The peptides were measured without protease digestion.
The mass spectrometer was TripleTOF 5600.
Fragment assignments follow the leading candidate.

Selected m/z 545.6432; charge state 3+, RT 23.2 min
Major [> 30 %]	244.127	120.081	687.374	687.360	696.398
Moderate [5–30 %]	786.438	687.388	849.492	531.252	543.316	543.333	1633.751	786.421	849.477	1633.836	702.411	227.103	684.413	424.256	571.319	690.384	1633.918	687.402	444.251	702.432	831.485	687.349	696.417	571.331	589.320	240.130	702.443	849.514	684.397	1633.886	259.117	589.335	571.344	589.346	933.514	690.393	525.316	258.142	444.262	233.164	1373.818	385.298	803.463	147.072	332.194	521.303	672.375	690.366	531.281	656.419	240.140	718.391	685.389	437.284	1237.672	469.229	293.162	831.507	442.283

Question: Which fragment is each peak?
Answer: 147.07 is y1 +Q | 244.13 is y2 +P | 444.25 is y4 +TV | 687.37 is y6 +DK | 786.44 is y7 +V | 933.51 is y8 +F | 258.14 is b2 +EK | 442.28 is b4 +AI | 589.34 is b5 +F | 702.41 is b6 +L | 849.49 is b7 +F | 696.40 is b12^2 | 227.10 is y2-NH3 | 240.13 is b2-H2O | 424.26 is b4-H2O | 571.32 is b5-H2O | 684.41 is b6-H2O | 685.39 is b6-NH3 | 831.49 is b7-H2O | 1373.82 is b12-H2O | 687.40 is b12-H2O^2 | 332.19 is int AIF | 120.08 is F immonium

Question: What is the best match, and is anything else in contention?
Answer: EKAIFLFVDKTVPQ (0.99)

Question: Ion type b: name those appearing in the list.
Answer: b2, b4, b5, b6, b7 and b12.

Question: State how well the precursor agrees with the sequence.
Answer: The error is -0.1 ppm, given a calculated m/z of 545.6433.

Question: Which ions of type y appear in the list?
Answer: y1, y2, y4, y6, y7 and y8.

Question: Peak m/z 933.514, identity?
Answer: m/z 933.514 represents y8, namely the last 8 residues (FVDKTVPQ), charge 1+.